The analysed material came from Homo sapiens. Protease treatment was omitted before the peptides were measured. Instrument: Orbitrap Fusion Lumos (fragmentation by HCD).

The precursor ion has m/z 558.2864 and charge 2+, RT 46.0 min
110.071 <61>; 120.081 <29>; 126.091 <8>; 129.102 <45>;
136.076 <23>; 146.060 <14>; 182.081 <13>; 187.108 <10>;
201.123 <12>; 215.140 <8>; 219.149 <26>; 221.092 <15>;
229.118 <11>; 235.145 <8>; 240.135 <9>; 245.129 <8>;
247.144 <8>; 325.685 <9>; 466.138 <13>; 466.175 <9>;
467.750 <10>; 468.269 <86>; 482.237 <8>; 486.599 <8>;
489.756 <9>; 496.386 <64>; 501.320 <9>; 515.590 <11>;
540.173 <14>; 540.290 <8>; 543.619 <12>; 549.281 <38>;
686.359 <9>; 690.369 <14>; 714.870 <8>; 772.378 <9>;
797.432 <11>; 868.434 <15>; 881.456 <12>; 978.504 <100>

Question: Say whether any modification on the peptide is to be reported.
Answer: Modifications to report: none.

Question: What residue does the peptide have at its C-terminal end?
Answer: Tyrosine, written Y.

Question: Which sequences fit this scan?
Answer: HPARVEPFY (confidence 98%)

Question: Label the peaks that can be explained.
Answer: 182.081 = y1; 881.456 = y7; 978.504 = y8; 489.756 = y8^2+; 690.369 = b6; 467.750 = b8^2+; 549.281 = prec-H2O^2+; 110.071 = imm. H; 120.081 = imm. F; 136.076 = imm. Y